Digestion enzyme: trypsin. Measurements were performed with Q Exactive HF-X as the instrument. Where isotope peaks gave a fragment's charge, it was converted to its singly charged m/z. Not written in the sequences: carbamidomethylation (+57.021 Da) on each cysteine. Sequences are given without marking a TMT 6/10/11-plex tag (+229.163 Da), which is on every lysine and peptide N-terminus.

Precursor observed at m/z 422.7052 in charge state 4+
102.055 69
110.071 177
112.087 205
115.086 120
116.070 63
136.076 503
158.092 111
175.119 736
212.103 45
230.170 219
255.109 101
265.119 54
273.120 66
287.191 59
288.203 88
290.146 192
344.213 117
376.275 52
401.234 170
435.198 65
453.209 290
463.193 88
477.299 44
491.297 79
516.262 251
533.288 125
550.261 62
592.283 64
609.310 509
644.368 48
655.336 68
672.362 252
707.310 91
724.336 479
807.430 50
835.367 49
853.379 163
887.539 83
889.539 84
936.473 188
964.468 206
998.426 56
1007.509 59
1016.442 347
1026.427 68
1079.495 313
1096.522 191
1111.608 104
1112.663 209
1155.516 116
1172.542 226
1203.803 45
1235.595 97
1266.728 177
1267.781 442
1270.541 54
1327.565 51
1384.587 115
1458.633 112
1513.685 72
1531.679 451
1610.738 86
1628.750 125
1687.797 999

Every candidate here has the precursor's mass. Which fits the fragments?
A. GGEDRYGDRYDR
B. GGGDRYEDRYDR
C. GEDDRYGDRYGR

Best fit: B
Matched b and y ions per candidate: 11 for A, 17 for B and 3 for C.

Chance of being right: 99%
Interpreted peaks:
  102.055 imm E
  112.087 imm R-NH3
  136.076 imm Y
  158.092 y1-NH3
  175.119 y1
  230.170 tag ion
  273.120 y2-NH3
  287.191 b1
  290.146 y2
  344.213 b2
  401.234 b3
  435.198 y3-H2O
  453.209 y3
  516.262 b4
  592.283 y4-NH3
  609.310 y4
  644.368 a5
  655.336 b5-NH3
  672.362 b5
  707.310 y5-NH3
  724.336 y5
  835.367 y6-H2O
  853.379 y6
  936.473 a7
  964.468 b7
  998.426 y7-H2O
  1016.442 y7
  1079.495 b8
  1155.516 y8-NH3
  1172.542 y8
  1235.595 b9
  1270.541 y9-NH3
  1327.565 y10-NH3
  1384.587 y11-NH3
  1513.685 b11
  1687.797 p